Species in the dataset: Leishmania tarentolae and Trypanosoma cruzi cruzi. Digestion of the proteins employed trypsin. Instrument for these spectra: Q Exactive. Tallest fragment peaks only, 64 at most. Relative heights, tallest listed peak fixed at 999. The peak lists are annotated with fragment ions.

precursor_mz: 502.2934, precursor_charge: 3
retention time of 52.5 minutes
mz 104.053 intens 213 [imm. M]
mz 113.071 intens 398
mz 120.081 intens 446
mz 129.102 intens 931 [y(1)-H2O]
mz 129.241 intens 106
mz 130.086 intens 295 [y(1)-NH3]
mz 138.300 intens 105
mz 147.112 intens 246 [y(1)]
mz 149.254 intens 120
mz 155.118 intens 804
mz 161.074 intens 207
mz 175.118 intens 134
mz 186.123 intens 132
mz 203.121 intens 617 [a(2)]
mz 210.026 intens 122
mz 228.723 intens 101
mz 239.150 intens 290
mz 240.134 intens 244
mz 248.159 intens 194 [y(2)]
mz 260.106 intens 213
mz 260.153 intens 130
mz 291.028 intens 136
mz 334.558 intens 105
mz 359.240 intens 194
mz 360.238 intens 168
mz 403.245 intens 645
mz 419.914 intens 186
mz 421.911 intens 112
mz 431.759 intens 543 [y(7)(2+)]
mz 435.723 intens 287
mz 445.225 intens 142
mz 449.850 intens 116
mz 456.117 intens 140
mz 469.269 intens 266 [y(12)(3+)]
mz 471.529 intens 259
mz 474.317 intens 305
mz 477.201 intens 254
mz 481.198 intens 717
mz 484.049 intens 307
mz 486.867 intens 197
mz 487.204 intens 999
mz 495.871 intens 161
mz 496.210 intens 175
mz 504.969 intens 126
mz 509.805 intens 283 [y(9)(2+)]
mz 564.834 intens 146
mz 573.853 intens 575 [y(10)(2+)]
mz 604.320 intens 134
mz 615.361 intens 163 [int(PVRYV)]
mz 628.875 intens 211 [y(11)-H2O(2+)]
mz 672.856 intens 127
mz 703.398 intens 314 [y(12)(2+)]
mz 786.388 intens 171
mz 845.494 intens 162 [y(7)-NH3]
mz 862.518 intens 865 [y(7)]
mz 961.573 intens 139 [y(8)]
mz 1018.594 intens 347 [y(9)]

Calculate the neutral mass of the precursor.
1503.858 Da [(m/z − 1.00728) × 3].

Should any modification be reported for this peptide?
No, there is none to report.

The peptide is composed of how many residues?
Residue count: 13.

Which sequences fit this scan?
VMQKGVPVRYVTK
Estimated probability: 0.99